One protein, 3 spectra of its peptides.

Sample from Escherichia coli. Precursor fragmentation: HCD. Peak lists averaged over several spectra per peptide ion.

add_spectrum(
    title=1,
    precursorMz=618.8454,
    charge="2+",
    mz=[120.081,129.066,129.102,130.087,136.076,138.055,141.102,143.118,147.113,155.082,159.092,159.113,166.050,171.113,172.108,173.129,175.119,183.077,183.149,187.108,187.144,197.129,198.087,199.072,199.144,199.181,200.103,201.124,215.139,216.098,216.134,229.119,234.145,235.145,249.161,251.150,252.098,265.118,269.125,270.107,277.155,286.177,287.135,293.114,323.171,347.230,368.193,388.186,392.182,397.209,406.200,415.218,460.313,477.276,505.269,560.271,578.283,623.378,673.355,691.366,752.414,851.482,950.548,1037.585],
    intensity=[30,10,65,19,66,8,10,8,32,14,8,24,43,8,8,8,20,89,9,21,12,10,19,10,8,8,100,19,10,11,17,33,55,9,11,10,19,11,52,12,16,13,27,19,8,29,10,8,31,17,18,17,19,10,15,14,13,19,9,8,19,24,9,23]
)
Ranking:
  AQSVVD[+14.0157]YLISK (confident, 99%)
Fragment assignments: y1-H2O at 129.102 | y1-NH3 at 130.087 | imm. Y at 136.076 | y1 at 147.113 | internal-SV-CO at 159.113 | a2 at 172.108 | internal-IS-CO at 173.129 | b2-NH3 at 183.077 | internal-SV at 187.108 | internal-QS-H2O at 198.087 | internal-VV at 199.144 | b2 at 200.103 | internal-IS at 201.124 | internal-QS at 216.098 | y2-H2O at 216.134 | internal-VD[+14.0157] at 229.119 | y2 at 234.145 | y2 13C at 235.145 | internal-YL-CO at 249.161 | internal-D[+14.0157]Y-CO at 265.118 | b3-H2O at 269.125 | b3-NH3 at 270.107 | internal-YL at 277.155 | internal-SVV at 286.177 | b3 at 287.135 | internal-D[+14.0157]Y at 293.114 | y3 at 347.230 | b4-H2O at 368.193 | internal-VD[+14.0157]Y at 392.182 | internal-D[+14.0157]YL at 406.200 | internal-SVVD[+14.0157] at 415.218 | y4 at 460.313 | internal-YLIS at 477.276 | internal-VD[+14.0157]YL at 505.269 | y5 at 623.378 | y6 at 752.414 | y7 at 851.482 | y8 at 950.548 | y9 at 1037.585

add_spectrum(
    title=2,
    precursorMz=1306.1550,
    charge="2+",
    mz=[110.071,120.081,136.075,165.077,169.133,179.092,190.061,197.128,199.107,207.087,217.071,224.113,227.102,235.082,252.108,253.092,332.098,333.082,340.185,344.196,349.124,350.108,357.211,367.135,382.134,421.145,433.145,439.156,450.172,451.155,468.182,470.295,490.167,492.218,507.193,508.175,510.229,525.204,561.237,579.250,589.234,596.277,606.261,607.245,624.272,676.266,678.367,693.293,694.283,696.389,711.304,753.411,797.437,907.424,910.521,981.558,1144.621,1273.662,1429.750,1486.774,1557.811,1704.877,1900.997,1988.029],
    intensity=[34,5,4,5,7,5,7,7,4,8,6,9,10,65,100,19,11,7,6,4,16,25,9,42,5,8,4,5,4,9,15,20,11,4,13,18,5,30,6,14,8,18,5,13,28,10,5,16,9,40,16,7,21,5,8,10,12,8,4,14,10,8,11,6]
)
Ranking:
  NHDTGVSPVFAGGVEYAITPEIATR[+10.0083] (confident, 99%)
Fragment assignments: imm. H at 110.071 | imm. F at 120.081 | imm. Y at 136.075 | internal-PV-CO at 169.133 | internal-PV at 197.128 | internal-TP at 199.107 | a2 at 224.113 | internal-PE at 227.102 | b2-NH3 at 235.082 | b2 at 252.108 | internal-HD at 253.092 | y3-NH3 at 340.185 | internal-PVF at 344.196 | b3-H2O at 349.124 | b3-NH3 at 350.108 | y3 at 357.211 | b3 at 367.135 | b4-H2O at 450.172 | b4-NH3 at 451.155 | b4 at 468.182 | y4 at 470.295 | b5-H2O at 507.193 | b5-NH3 at 508.175 | b5 at 525.204 | a6 at 596.277 | b6-H2O at 606.261 | b6-NH3 at 607.245 | b6 at 624.272 | b7-H2O at 693.293 | b7-NH3 at 694.283 | y6 at 696.389 | b7 at 711.304 | y7 at 797.437 | b9 at 907.424 | y8 at 910.521 | y9 at 981.558 | y10 at 1144.621 | y11 at 1273.662 | y13 at 1429.750 | y14 at 1486.774 | y15 at 1557.811 | y16 at 1704.877 | y18 at 1900.997 | y19 at 1988.029

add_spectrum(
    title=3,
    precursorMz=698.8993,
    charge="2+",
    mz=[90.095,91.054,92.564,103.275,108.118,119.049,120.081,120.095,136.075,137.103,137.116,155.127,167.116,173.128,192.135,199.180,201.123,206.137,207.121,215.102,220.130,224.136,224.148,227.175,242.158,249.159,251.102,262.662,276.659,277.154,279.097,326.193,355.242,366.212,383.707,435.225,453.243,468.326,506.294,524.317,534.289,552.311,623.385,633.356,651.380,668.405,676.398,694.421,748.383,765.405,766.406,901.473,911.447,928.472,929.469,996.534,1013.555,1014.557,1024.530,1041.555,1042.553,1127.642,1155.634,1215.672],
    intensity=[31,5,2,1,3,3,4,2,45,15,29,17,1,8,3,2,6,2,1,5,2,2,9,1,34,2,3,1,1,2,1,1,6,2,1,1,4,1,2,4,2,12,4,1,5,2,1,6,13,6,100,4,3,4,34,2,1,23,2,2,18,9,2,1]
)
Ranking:
  R[+10.0083]AQSVVDYLISK[+8.0142] (confident, 99%)
Fragment assignments: imm. Y at 136.075 | y1-H2O at 137.116 | y1 at 155.127 | internal-IS-CO at 173.128 | internal-LI-CO at 199.180 | internal-IS at 201.123 | internal-VD at 215.102 | y2-H2O at 224.148 | internal-LI at 227.175 | y2 at 242.158 | internal-YL-CO at 249.159 | internal-DY-CO at 251.102 | internal-YL at 277.154 | internal-DY at 279.097 | b6 2+ at 326.193 | y3 at 355.242 | b3 at 366.212 | b7 2+ at 383.707 | b4 at 453.243 | y4 at 468.326 | a5 at 524.317 | b5 at 552.311 | a6 at 623.385 | b6 at 651.380 | b7 at 766.406 | a8 at 901.473 | b8 at 929.469 | y9-NH3 at 1014.557 | b9 at 1042.553 | a10 at 1127.642 | b10 at 1155.634

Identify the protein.
Outer membrane protein A (ompA, P0A910).

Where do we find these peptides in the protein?
NHDTGVSPVFAGGVEYAITPEIATR (135-159), RAQSVVDYLISK (277-288), AQSVVDYLISK (278-288).

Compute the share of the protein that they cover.
Coverage = 37/346 residues = 11%.